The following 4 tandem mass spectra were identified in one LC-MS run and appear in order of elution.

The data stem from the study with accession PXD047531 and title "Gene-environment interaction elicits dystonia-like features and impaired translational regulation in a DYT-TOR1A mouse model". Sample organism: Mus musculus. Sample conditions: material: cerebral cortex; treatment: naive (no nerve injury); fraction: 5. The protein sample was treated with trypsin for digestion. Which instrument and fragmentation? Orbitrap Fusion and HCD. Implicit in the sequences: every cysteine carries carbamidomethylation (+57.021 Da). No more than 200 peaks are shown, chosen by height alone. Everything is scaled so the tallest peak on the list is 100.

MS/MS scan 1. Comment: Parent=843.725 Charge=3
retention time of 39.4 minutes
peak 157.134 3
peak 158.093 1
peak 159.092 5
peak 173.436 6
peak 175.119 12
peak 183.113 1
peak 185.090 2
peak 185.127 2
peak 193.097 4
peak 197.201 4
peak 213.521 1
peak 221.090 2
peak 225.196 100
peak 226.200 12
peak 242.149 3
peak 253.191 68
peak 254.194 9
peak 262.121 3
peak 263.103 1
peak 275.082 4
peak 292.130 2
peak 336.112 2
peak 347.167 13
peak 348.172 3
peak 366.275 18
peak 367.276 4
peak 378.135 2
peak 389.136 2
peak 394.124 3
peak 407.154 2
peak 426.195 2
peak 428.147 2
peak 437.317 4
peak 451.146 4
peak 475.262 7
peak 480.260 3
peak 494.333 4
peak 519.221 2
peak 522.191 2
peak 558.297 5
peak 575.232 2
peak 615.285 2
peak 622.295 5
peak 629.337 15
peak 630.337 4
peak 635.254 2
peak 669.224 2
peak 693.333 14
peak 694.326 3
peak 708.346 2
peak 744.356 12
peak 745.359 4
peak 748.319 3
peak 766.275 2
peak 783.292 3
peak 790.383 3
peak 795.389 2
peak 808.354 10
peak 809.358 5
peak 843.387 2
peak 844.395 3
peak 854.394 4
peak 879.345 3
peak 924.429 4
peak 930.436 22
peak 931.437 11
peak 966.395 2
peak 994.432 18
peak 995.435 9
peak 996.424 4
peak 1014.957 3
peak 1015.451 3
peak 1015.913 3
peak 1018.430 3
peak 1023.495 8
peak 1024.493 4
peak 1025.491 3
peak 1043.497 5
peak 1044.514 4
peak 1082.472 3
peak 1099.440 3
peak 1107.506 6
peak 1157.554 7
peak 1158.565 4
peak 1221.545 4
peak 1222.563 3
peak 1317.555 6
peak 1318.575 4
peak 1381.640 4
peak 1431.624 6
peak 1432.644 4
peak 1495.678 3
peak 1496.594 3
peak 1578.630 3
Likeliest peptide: (+26)-LLLAGYDDFNCNIWDAM(ox)KGDR
Est. probability: 85%
Other candidates: -
Share of listed intensity explained: 70%
Taxon: Mus musculus
Order not fixed by the main ion series: L1-L2, Y6-F9, N10-C11, G19-D20
Peak identities:
* 157.13 = internal-LA-CO
* 158.09 = y1-NH3+
* 159.09 = immonium W
* 175.12 = y1+
* 185.13 = internal-LA
* 193.10 = internal-GY-CO
* 221.09 = internal-GY
* 225.20 = a2+
* 226.20 = a2+ 13C
* 242.15 = internal-LAG
* 253.19 = b2+
* 254.19 = b2+ 13C
* 263.10 = internal-DF
* 275.08 = internal-NC
* 292.13 = internal-AGY
* 347.17 = y3+
* 348.17 = y3+ 13C
* 366.28 = b3+
* 367.28 = b3+ 13C
* 394.12 = internal-YDD
* 407.15 = internal-AGYD
* 437.32 = b4+
* 451.15 = internal-GYDD
* 475.26 = y4+
* 494.33 = b5+
* 558.30 = y5-CH4SO+
* 622.30 = y5+
* 629.34 = y6-CH4SO+
* 630.34 = y6-CH4SO+ 13C
* 693.33 = y6+
* 748.32 = y12++
* 808.35 = y7+
* 809.36 = y7+ 13C
* 930.44 = y8-CH4SO+
* 931.44 = y8-CH4SO+ 13C
* 994.43 = y8+
* 995.44 = y8+ 13C
* 1018.43 = y16++
* 1107.51 = y9+
* 1221.55 = y10+

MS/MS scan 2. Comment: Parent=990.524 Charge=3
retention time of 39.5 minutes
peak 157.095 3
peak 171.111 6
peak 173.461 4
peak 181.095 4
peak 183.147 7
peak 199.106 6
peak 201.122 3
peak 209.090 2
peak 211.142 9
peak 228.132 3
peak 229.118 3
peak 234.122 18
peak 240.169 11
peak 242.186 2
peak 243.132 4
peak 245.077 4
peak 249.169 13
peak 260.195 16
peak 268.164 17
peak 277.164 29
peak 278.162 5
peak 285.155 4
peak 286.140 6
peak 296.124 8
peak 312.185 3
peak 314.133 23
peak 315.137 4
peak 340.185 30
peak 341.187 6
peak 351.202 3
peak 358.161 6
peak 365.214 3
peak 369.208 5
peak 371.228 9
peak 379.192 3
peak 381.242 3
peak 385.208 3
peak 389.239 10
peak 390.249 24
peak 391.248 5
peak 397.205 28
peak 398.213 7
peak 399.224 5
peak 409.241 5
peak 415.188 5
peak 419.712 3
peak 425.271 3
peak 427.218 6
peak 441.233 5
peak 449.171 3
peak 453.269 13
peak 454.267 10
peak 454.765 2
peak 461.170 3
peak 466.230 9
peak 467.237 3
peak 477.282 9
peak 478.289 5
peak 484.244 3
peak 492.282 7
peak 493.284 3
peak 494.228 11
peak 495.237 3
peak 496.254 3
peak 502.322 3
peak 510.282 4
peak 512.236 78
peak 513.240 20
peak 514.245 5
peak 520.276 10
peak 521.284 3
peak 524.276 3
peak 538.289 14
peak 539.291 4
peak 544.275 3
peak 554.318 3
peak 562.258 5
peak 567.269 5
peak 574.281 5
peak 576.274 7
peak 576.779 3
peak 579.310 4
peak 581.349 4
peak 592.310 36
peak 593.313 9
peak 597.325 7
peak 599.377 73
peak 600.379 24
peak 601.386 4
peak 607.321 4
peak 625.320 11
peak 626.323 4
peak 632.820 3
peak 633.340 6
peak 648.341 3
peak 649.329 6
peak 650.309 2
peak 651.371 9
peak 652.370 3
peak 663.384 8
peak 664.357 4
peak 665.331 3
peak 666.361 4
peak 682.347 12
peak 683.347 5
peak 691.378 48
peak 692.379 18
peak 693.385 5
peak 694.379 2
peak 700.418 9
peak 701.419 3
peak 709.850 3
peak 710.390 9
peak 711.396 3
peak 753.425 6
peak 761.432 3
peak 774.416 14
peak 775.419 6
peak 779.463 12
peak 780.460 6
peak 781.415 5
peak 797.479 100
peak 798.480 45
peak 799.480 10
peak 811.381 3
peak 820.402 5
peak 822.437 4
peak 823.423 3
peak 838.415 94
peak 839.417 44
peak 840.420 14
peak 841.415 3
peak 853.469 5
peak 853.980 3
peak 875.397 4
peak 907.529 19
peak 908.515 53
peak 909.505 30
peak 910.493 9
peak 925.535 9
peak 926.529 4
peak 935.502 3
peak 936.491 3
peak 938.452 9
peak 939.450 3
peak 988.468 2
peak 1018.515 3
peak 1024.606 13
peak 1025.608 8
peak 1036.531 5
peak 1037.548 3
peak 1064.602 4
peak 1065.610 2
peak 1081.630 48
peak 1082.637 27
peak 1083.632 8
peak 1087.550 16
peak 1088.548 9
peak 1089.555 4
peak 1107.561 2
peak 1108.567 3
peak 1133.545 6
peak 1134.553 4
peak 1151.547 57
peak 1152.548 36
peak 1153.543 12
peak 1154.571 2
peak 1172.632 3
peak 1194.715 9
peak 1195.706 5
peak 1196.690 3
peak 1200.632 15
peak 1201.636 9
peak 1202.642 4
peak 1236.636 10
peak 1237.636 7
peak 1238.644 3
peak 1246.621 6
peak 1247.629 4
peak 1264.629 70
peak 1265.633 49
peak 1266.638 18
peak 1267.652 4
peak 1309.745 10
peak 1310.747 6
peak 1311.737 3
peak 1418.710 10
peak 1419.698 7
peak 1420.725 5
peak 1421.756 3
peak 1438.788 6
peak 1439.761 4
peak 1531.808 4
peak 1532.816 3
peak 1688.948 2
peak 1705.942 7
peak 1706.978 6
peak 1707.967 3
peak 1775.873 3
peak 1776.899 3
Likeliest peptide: (+26)-IHISDVM(ox)PTDLPGLEDLGVQPTPLELK
Est. probability: 90%
Other candidates: -
Share of listed intensity explained: 78%
Taxon: Mus musculus
Order not fixed by the main ion series: I1-H2, P8-T9, P12-G13, L26-K27
Peak identities:
* 201.12 = internal-IS
* 211.14 = internal-LP
* 229.12 = internal-DL
* 242.19 = y2-H2O+
* 243.13 = internal-LE
* 245.08 = internal-ED
* 249.17 = a2+
* 260.20 = y2+
* 268.16 = internal-LPG
* 277.16 = b2+
* 285.16 = internal-GVQ
* 286.14 = internal-DLG
* 296.12 = internal-PTD-H2O
* 314.13 = internal-PTD
* 315.14 = internal-PTD 13C
* 340.19 = internal-PLE
* 341.19 = internal-PLE 13C
* 358.16 = internal-LED
* 371.23 = y3-H2O+
* 385.21 = internal-DLGV
* 389.24 = y3+
* 390.25 = b3+
* 391.25 = b3+ 13C
* 419.71 = b7++
* 427.22 = internal-PTDL
* 441.23 = internal-TPLE
* 449.17 = internal-SDVM(ox)
* 453.27 = internal-PLEL
* 454.27 = y8-H2O++
* 454.77 = y8-H2O++ 13C
* 461.17 = internal-M(ox)PTD
* 477.28 = b4+
* 478.29 = b4+ 13C
* 502.32 = y4+
* 512.24 = internal-PGLED
* 513.24 = internal-PGLED 13C
* 514.25 = internal-PGLED 13C2
* 524.28 = internal-PTDLP
* 538.29 = internal-PTPLE
* 539.29 = internal-PTPLE 13C
* 567.27 = b10-H2O++
* 576.27 = b10++
* 576.78 = b10++ 13C
* 592.31 = b5+
* 593.31 = b5+ 13C
* 599.38 = y5+
* 600.38 = y5+ 13C
* 601.39 = y5+ 13C2
* 625.32 = internal-PGLEDL
* 626.32 = internal-PGLEDL 13C
* 632.82 = b11++
* 651.37 = internal-PTPLEL
* 652.37 = internal-PTPLEL 13C
* 663.38 = a6+
* 691.38 = b6+
* 692.38 = b6+ 13C
* 693.39 = b6+ 13C2
* 700.42 = y6+
* 701.42 = y6+ 13C
* 709.85 = b13++
* 774.42 = b7-CH4SO+
* 775.42 = b7-CH4SO+ 13C
* 779.46 = y7-H2O+
* 780.46 = y7-H2O+ 13C
* 797.48 = y7+
* 798.48 = y7+ 13C
* 799.48 = y7+ 13C2
* 820.40 = b7-H2O+
* 838.42 = b7+
* 839.42 = b7+ 13C
* 840.42 = b7+ 13C2
* 853.47 = y16++
* 907.53 = y8-H2O+
* 908.52 = y8-NH3+
* 925.54 = y8+
* 1018.52 = b9-H2O+
* 1024.61 = y9+
* 1025.61 = y9+ 13C
* 1036.53 = b9+
* 1064.60 = y10-NH3+
* 1065.61 = y10-NH3+ 13C
* 1081.63 = y10+
* 1082.64 = y10+ 13C
* 1083.63 = y10+ 13C2
* 1087.55 = b10-CH4SO+
* 1088.55 = b10-CH4SO+ 13C
* 1089.56 = b10-CH4SO+ 13C2
* 1133.55 = b10-H2O+
* 1134.55 = b10-H2O+ 13C
* 1151.55 = b10+
* 1152.55 = b10+ 13C
* 1153.54 = b10+ 13C2
* 1194.72 = y11+
* 1200.63 = b11-CH4SO+
* 1201.64 = b11-CH4SO+ 13C
* 1202.64 = b11-CH4SO+ 13C2
* 1236.64 = a11+
* 1237.64 = a11+ 13C
* 1238.64 = a11+ 13C2
* 1246.62 = b11-H2O+
* 1247.63 = b11-H2O+ 13C
* 1264.63 = b11+
* 1265.63 = b11+ 13C
* 1266.64 = b11+ 13C2
* 1309.75 = y12+
* 1310.75 = y12+ 13C
* 1418.71 = b13+
* 1421.76 = y13-NH3+
* 1438.79 = y13+
* 1531.81 = b14+
* 1532.82 = b14+ 13C
* 1705.94 = y16+
* 1775.87 = b16+

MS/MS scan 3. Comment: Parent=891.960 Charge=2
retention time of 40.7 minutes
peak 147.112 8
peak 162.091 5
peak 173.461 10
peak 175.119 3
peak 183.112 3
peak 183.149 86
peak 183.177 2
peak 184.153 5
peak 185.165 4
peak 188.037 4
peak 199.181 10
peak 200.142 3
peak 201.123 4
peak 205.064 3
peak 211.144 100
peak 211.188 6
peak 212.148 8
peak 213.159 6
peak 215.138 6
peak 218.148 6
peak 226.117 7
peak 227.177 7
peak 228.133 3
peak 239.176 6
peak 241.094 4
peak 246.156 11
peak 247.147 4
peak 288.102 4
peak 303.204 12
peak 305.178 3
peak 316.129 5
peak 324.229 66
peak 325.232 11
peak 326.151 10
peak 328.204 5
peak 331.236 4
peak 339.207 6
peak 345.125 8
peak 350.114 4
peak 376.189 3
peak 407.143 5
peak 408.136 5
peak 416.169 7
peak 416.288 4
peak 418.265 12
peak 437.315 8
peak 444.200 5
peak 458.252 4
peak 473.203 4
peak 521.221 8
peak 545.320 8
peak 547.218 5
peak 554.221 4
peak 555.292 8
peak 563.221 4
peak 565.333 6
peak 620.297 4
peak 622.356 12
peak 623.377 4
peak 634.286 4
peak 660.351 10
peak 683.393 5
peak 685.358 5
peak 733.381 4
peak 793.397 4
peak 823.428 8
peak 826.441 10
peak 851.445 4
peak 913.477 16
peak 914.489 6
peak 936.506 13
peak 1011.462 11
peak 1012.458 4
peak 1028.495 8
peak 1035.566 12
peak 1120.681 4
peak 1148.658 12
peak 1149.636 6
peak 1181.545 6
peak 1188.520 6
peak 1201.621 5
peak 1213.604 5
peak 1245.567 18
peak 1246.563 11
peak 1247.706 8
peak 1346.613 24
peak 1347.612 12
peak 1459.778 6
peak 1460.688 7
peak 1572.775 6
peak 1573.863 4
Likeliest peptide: (+26)-AILITGCDSGFGFSLAK
Est. probability: 90%
Other candidates: -
Share of listed intensity explained: 57%
Taxon: Mus musculus
Order not fixed by the main ion series: A1-I2, G10-F11
Peak identities:
* 147.11 = y1+
* 183.15 = a2+
* 184.15 = a2+ 13C
* 199.18 = internal-IL-CO
* 201.12 = y2-NH3+
* 211.14 = b2+
* 212.15 = b2+ 13C
* 215.14 = internal-IT
* 218.15 = y2+
* 227.18 = internal-IL
* 324.23 = b3+
* 325.23 = b3+ 13C
* 331.24 = y3+
* 418.27 = y4+
* 437.32 = b4+
* 565.33 = y5+
* 622.36 = y6+
* 826.44 = y8+
* 913.48 = y9+
* 1011.46 = y10-NH3+
* 1012.46 = y10-NH3+ 13C
* 1028.50 = y10+
* 1188.52 = y11+
* 1245.57 = y12+
* 1246.56 = y12+ 13C
* 1346.61 = y13+
* 1347.61 = y13+ 13C
* 1572.78 = y15+

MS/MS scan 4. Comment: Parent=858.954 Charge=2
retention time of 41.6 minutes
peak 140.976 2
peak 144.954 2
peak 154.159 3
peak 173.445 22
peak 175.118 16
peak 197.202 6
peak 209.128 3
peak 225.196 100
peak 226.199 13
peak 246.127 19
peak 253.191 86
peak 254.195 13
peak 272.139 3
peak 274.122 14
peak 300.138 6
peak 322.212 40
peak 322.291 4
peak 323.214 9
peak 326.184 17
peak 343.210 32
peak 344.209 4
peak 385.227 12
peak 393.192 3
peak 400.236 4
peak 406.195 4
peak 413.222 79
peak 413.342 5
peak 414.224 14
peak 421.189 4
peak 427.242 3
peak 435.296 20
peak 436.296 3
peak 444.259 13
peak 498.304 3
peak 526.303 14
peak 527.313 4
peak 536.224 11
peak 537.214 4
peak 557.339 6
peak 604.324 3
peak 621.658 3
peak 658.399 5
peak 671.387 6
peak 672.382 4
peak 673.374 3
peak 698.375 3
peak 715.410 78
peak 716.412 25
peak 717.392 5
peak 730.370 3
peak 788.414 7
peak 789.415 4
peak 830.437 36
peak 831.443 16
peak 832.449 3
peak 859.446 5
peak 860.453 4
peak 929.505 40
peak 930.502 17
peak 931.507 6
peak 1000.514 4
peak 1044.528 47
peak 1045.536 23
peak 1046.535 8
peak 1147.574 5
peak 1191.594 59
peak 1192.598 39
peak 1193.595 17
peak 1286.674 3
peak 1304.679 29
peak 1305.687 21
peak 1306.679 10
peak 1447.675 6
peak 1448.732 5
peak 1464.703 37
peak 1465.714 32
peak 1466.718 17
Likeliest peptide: (+26)-ILCLFDVDGTLTPAR
Est. probability: 85%
Other candidates: -
Share of listed intensity explained: 83%
Taxon: Mus musculus
Order not fixed by the main ion series: I1-L2, P13-A14
Peak identities:
* 175.12 = y1+
* 225.20 = a2+
* 226.20 = a2+ 13C
* 246.13 = internal-LC-CO
* 253.19 = b2+
* 254.20 = b2+ 13C
* 274.12 = internal-LC
* 326.18 = y3-NH3+
* 343.21 = y3+
* 385.23 = a3+
* 413.22 = b3+
* 414.22 = b3+ 13C
* 421.19 = internal-CLF
* 444.26 = y4+
* 526.30 = b4+
* 557.34 = y5+
* 658.40 = y6+
* 673.37 = b5+
* 698.38 = y7-NH3+
* 715.41 = y7+
* 716.41 = y7+ 13C
* 788.41 = b6+
* 789.42 = b6+ 13C
* 830.44 = y8+
* 831.44 = y8+ 13C
* 832.45 = y8+ 13C2
* 929.51 = y9+
* 930.50 = y9+ 13C
* 931.51 = y9+ 13C2
* 1044.53 = y10+
* 1045.54 = y10+ 13C
* 1046.54 = y10+ 13C2
* 1191.59 = y11+
* 1192.60 = y11+ 13C
* 1193.60 = y11+ 13C2
* 1286.67 = y12-H2O+
* 1304.68 = y12+
* 1305.69 = y12+ 13C
* 1306.68 = y12+ 13C2
* 1447.68 = y13-NH3+
* 1464.70 = y13+
* 1465.71 = y13+ 13C
* 1466.72 = y13+ 13C2